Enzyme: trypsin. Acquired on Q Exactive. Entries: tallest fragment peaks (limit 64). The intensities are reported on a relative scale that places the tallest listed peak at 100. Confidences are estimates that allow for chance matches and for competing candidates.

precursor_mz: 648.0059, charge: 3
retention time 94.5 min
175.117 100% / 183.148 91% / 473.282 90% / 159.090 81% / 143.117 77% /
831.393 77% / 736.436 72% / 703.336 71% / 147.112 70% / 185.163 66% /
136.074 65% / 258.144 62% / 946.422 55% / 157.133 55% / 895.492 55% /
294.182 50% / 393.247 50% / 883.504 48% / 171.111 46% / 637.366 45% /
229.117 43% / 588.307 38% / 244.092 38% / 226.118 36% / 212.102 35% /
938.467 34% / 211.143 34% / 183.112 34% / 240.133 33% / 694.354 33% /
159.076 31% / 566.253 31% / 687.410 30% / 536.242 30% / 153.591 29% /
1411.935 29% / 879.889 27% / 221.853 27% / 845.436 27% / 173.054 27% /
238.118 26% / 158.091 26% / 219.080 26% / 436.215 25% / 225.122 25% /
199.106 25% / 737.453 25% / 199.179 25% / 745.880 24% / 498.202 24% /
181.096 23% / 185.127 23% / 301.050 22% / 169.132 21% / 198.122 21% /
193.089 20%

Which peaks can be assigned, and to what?
ion	m/z
y1-NH3	158.09
a2	169.13
y1	175.12
internal DGA	244.09
internal PPV	294.18
internal PPVV	393.25
y4	473.28
y5	588.31
b6	637.37
y6	703.34
b7	736.44
y8	831.39
b8	883.50
y9	946.42

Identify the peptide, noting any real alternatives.
1. VPFPPVVFIDGADDANIR | 99%

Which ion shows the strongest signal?
m/z 175.117 corresponds to y1, i.e. the last residue (R), charge 1+.

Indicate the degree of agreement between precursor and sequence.
theoretical_mz=648.0071; error=-1.9 ppm.

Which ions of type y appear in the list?
y1, y4, y5, y6, y8 and y9.